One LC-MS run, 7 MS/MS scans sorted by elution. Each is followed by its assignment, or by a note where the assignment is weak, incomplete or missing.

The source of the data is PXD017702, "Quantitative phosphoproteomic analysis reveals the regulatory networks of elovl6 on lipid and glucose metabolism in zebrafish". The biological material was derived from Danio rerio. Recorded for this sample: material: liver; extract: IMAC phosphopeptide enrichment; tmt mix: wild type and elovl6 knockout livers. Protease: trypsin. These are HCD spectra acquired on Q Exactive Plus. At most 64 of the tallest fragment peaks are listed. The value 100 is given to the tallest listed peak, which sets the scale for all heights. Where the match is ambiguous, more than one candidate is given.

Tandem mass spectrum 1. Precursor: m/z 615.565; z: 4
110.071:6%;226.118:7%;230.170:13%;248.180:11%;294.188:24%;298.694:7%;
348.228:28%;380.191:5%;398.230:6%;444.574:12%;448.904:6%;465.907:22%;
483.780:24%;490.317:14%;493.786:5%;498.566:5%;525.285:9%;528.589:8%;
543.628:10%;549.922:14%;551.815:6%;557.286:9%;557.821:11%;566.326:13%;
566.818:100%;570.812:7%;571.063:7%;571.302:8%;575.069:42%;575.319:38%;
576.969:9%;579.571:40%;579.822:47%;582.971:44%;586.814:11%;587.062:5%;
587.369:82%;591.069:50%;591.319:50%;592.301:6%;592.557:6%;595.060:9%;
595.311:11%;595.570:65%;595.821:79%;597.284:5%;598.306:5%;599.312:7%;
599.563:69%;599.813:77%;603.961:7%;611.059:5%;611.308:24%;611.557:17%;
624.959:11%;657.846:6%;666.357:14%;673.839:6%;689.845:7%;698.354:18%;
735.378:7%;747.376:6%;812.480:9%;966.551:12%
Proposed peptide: (tmt)-RTHVM(ox)QDGRS(ph)PGPQPGGK(tmt) [90%]
Calculated monoisotopic mass: 2458.2306 Da
Intensity explained: 42%
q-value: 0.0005
Species: Danio rerio
Order not shown by the fragments: R1-D7, G8-S10, P11-G12, P13-Q14, G16-K18
Fragment annotation: 110.071 imm(H) | 230.170 cleaved tag | 294.188 y4^2+ | 380.191 int PGPQ | 398.230 y6-17^2+ | 483.780 y8^2+ | 490.317 y3 | 498.566 b10^3+ | 549.922 b12^3+ | 557.286 b7^2+ | 587.369 y4 | 591.069 prec-98^4+ | 591.319 prec-98^4+ isotope | 599.563 prec-64^4+ | 599.813 prec-64^4+ isotope | 611.059 prec-18^4+ | 611.308 prec-17^4+ | 611.557 prec-17^4+ isotope | 624.959 b14^3+ | 673.839 y11^2+ | 698.354 b10-98^2+ | 812.480 y6 | 966.551 y8

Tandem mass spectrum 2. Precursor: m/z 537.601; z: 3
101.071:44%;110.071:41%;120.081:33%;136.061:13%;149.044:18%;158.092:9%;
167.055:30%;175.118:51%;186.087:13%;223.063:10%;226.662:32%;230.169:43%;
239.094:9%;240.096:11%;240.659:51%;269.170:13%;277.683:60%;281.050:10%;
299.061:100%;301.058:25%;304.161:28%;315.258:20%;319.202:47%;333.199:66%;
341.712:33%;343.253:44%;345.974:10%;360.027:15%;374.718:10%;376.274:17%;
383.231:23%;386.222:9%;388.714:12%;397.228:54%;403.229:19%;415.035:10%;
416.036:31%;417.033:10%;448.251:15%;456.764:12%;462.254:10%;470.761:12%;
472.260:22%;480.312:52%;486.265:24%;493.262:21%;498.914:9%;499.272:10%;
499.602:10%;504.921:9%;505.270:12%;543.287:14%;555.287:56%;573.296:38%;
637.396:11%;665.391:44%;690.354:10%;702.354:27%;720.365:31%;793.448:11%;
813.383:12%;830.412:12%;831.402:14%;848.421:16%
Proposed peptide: (tmt)-IHGQQFST(ph)VER [85%]; else (tmt)-IHGQQFS(ph)TVER [15%]
The doubt is over which residue is modified.
Calculated monoisotopic mass: 1609.7817 Da
Intensity explained: 50%
Species: Danio rerio
Order not shown by the fragments: S7-T8
Fragment annotation, assuming the first: 101.071 imm(Q) | 110.071 imm(H) | 120.081 imm(F) | 158.092 y1-17 | 175.118 y1 | 186.087 int GQ | 230.169 cleaved tag | 240.659 b2^2+ | 269.170 b3^2+ | 304.161 y2 | 315.258 a1 | 333.199 b4^2+ | 343.253 b1 | 388.714 b5-17^2+ | 397.228 b5^2+ | 403.229 y3 | 470.761 b6^2+ | 480.312 b2 | 486.265 y4-98 | 505.270 b7-18^2+ | 573.296 y5-98 | 637.396 a4 | 665.391 b4 | 720.365 y6-98 | 793.448 b5 | 848.421 y7-98

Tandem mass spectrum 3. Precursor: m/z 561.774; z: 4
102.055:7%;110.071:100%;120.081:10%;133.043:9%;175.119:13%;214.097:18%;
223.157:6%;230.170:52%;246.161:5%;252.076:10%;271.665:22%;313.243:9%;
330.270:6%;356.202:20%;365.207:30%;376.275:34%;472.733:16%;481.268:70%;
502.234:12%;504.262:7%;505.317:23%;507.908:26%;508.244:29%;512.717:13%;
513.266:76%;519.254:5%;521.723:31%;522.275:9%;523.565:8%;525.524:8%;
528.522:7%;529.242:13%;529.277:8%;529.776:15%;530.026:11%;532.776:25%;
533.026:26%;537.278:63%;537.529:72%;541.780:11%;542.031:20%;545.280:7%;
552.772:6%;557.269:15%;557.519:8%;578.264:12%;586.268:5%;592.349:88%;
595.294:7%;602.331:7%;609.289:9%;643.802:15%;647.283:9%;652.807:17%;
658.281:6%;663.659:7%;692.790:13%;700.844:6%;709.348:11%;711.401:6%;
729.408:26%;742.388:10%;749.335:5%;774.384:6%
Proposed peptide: (tmt)-RSS(ph)GSEEIC(cam)SLHSEK(tmt) [65%]; else (tmt)-RS(ph)SGSEEIC(cam)SLHSEK(tmt) [30%]; else (tmt)-RSSGS(ph)EEIC(cam)SLHSEK(tmt) [5%]
The doubt is over which residue is modified.
Fragment annotation, assuming the first: 102.055 imm(E) | 110.071 imm(H) | 133.043 imm(C(cam)) | 230.170 cleaved tag | 271.665 b3-98^2+ | 356.202 y4-18^2+ | 365.207 y4^2+ | 376.275 y1 | 472.733 b7-98^2+ | 505.317 y2 | 512.717 b7-18^2+ | 521.723 b7^2+ | 529.277 b8-98^2+ | 537.278 prec-98^4+ | 537.529 prec-98^4+ isotope | 545.280 y7^2+ | 557.269 prec-18^4+ | 557.519 prec-17^4+ | 578.264 b8^2+ | 592.349 y3 | 609.289 b9-98^2+ | 652.807 b10-98^2+ | 658.281 b9^2+ | 692.790 b10-18^2+ | 709.348 b11-98^2+ | 711.401 y4-18 | 729.408 y4 | 749.335 b11-18^2+ | 774.384 y11^2+

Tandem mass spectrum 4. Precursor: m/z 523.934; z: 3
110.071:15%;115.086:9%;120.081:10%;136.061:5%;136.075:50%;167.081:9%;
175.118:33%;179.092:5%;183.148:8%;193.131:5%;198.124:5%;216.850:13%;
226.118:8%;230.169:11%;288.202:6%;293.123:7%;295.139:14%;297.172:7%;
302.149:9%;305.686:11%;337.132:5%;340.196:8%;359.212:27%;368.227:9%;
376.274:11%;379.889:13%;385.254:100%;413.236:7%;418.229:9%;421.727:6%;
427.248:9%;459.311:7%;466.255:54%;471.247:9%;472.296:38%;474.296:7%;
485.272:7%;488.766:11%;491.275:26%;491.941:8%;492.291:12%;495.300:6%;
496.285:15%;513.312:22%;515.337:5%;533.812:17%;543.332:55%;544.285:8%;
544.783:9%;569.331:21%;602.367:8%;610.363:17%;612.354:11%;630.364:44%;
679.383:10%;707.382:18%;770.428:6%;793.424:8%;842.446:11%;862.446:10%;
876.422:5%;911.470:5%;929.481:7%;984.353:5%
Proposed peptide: (tmt)-EIASYS(ph)PQPIR [99%]
Calculated monoisotopic mass: 1568.7803 Da
Intensity explained: 61%
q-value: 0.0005
Species: Danio rerio
Order not shown by the fragments: none
Fragment annotation: 136.075 imm(Y) | 175.118 y1 | 193.131 y3^2+ | 198.124 int PQ-28 | 226.118 int PQ | 230.169 cleaved tag | 288.202 y2 | 297.172 y5-17^2+ | 305.686 y5^2+ | 340.196 y6-98^2+ | 359.212 b1 | 368.227 y3-17 | 385.254 y3 | 421.727 y7-98^2+ | 472.296 b2 | 491.275 prec-98^3+ | 495.300 y4-18 | 496.285 y4-17 | 513.312 y4 | 515.337 a3 | 543.332 b3 | 602.367 a4 | 610.363 y5 | 612.354 b4-18 | 630.364 b4 | 679.383 y6-98 | 793.424 b5 | 842.446 y7-98 | 862.446 b6-98 | 929.481 y8-98

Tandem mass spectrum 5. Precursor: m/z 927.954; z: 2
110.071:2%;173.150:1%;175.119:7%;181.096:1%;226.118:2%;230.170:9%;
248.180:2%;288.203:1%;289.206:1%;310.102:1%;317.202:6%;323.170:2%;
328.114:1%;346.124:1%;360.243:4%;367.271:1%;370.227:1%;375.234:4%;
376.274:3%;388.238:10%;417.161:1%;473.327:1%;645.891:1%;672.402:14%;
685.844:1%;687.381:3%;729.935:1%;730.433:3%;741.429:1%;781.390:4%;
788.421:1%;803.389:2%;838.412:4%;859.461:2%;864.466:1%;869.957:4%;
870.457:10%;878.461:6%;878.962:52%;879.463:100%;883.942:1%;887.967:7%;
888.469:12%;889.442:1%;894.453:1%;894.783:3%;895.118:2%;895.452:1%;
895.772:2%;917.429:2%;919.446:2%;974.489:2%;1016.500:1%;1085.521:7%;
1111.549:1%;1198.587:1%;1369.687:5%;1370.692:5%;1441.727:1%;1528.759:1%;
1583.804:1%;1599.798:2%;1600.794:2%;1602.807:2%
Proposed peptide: (tmt)-SAPC(cam)SANVS(ph)PSLSLR [99%]
Calculated monoisotopic mass: 1853.8910 Da
Intensity explained: 69%
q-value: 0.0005
Species: Danio rerio
Order not shown by the fragments: P3-A6, P10-L12
Fragment annotation: 175.119 y1 | 230.170 cleaved tag | 288.203 y2 | 289.206 a1 | 317.202 b1 | 360.243 a2 | 370.227 b2-18 | 375.234 y3 | 388.238 b2 | 672.402 y6 | 741.429 y7-98 | 803.389 b6 | 878.962 prec-98^2+ | 879.463 prec-98^2+ isotope | 889.442 a7 | 917.429 b7 | 919.446 prec-17^2+ | 1016.500 b8 | 1085.521 b9-98 | 1369.687 y13-98 | 1370.692 y13-98 isotope

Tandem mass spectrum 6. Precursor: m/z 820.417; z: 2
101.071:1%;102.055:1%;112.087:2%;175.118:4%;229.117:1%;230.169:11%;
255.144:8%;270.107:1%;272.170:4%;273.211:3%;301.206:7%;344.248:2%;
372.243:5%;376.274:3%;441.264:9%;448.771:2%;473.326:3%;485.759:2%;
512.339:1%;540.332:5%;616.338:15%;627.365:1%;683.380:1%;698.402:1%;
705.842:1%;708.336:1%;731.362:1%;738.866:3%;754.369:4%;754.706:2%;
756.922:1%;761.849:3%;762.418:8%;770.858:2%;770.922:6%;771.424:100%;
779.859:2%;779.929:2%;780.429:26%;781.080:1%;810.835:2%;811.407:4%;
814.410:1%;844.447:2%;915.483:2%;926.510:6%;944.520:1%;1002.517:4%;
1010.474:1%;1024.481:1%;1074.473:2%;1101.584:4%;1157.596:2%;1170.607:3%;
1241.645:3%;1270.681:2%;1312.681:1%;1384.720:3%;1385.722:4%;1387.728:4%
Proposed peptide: (tmt)-AAS(ph)VSALDSSGLPR [99%]
Calculated monoisotopic mass: 1638.8181 Da
Intensity explained: 69%
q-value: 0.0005
Species: Danio rerio
Order not shown by the fragments: S9-L12
Fragment annotation: 112.087 imm(R-17) | 175.118 y1 | 229.117 int LD | 230.169 cleaved tag | 255.144 y2-17 | 272.170 y2 | 273.211 a1 | 301.206 b1 | 344.248 a2 | 372.243 b2 | 441.264 b3-98 | 540.332 b4-98 | 616.338 y6 | 627.365 b5-98 | 698.402 b6-98 | 731.362 y7 | 771.424 prec-98^2+ | 811.407 prec-18^2+ | 844.447 y8 | 915.483 y9 | 926.510 b8-98 | 1002.517 y10 | 1024.481 b8 | 1101.584 y11 | 1157.596 b11-98 | 1170.607 y12-98 | 1241.645 y13-98 | 1270.681 b12-98

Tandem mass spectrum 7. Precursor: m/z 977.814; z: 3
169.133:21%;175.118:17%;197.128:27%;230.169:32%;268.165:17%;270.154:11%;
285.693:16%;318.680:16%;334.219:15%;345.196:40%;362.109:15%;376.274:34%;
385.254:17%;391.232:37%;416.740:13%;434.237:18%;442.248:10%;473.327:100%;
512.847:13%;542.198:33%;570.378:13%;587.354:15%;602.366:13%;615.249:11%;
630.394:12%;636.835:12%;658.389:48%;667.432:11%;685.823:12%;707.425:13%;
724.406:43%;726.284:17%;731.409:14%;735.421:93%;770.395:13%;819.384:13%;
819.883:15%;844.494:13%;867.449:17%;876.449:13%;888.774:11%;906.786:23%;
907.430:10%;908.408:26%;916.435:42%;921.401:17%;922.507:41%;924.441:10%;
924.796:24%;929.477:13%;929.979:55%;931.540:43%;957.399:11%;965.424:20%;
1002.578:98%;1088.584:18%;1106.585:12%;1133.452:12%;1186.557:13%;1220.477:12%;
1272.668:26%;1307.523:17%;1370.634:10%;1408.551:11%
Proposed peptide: (tmt)-DPPPVPVAPPS(ph)PTPSPS(ph)PTPNQPLR [50%]; else (tmt)-DPPPVPVAPPSPT(ph)PSPS(ph)PTPNQPLR [30%]; else (tmt)-DPPPVPVAPPS(ph)PTPS(ph)PSPTPNQPLR [10%]; else (tmt)-DPPPVPVAPPSPT(ph)PS(ph)PSPTPNQPLR [5%]
The doubt is over which residue is modified.
Species: Danio rerio
Fragment annotation, assuming the first: 175.118 y1 | 230.169 cleaved tag | 268.165 int PVA | 345.196 b1 | 362.109 int PPS(ph) | 385.254 y3 | 391.232 int PPPV | 442.248 b2 | 587.354 int PPPVPV | 636.835 y12-98^2+ | 685.823 y12^2+ | 707.425 a5 | 724.406 y6 | 735.421 b5 | 819.384 y15-98^2+ | 819.883 y15-98^2+ isotope | 916.435 y17-98^2+ | 922.507 y8 | 931.540 b7 | 965.424 y17^2+ | 1002.578 b8 | 1088.584 y10-98 | 1186.557 y10 | 1272.668 y12-98 | 1370.634 y12